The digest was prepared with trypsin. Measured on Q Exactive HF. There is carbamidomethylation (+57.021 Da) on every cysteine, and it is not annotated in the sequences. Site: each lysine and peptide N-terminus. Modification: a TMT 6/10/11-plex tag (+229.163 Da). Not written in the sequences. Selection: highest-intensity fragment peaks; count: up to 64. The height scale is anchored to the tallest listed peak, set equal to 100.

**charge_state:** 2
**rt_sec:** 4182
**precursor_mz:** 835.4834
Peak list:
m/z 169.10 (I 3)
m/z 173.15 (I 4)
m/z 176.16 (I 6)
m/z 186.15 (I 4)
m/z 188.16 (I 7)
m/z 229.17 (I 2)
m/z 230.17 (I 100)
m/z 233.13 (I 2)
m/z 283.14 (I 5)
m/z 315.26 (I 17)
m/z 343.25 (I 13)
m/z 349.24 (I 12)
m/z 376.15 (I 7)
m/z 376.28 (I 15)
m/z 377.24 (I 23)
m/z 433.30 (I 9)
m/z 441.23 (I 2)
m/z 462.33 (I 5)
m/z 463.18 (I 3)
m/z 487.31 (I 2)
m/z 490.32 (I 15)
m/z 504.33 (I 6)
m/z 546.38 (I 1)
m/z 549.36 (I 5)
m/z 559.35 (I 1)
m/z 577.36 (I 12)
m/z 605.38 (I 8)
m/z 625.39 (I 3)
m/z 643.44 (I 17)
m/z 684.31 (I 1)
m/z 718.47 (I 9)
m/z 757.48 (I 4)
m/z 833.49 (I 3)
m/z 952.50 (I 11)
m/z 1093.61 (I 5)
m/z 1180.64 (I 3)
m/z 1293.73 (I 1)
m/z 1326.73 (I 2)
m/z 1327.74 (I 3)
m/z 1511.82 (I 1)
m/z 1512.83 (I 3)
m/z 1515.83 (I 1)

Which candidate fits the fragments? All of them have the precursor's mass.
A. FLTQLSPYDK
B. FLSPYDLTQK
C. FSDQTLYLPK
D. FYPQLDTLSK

It's B: FLSPYDLTQK. For the b and y ions, the match counts are 5 for A, 12 for B, 3 for C and 3 for D.

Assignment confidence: confident
Explained peaks:
tag ion 230.17
a1 349.24
PYD internal 376.15
y1 376.28
b1 377.24
a2 462.33
SPYD internal 463.18
y2-17 487.31
b2 490.32
y2 504.33
a3 549.36
b3-18 559.35
b3 577.36
y3 605.38
y4 718.47
y5 833.49
b6 952.50
y7 1093.61
y8 1180.64
y9 1293.73